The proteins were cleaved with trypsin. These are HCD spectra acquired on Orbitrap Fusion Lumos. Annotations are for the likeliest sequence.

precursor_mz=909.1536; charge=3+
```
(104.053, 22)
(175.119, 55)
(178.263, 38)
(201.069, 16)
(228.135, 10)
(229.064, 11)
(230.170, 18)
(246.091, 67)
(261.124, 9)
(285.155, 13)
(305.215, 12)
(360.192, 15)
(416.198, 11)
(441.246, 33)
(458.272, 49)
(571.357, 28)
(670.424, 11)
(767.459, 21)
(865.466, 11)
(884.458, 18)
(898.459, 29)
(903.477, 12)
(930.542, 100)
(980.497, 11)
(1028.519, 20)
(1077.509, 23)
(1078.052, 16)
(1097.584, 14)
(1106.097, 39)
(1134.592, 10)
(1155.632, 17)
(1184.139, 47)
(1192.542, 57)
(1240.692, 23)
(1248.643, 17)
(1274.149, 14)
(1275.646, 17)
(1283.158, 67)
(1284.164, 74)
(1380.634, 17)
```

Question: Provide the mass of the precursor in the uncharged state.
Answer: Applying (m/z − 1.00728) × 3 yields 2724.439 Da.

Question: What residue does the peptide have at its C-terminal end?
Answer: Arginine, symbol R.

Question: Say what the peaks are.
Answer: y1 +R at 175.119, y4 +PSV at 458.272, y5 +L at 571.357, y6 +V at 670.424, y8 +PY at 930.542, y11(2+) +NGK[TMTpro] at 767.459, y17(2+) at 1106.097, y18(2+) +V at 1155.632, y19(2+) +G at 1184.139, y20(2+) +L at 1240.692, b2 +MN at 246.091, b4 +LG at 416.198, b10 at 1077.509, b11 +D at 1192.542, b14(2+) +NGK[TMTpro] at 898.459, b16(2+) +PY at 1028.519, b17(2+) +V at 1078.052, b18(2+) +L at 1134.592, y4-NH3 at 441.246, y17-NH3(2+) at 1097.584, b2-NH3 at 229.064, prec-NH3(3+) at 903.477, NL internal at 228.135, PY internal at 261.124, NLG internal at 285.155, PYV internal at 360.192, imm M at 104.053, intact tag at 305.215

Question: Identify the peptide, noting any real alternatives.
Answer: MNLGVGAYRDDNGK[TMTpro]PYVLPSVR [0.99]

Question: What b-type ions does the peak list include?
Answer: b2, b4, b10, b11, b14, b16, b17 and b18.

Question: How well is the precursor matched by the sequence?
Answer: Computed m/z 909.1520, giving +1.7 ppm error.

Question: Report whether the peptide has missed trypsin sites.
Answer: 1, on the C-terminal side of R9.

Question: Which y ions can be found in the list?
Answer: y1, y4, y5, y6, y8, y11, y17, y18, y19 and y20.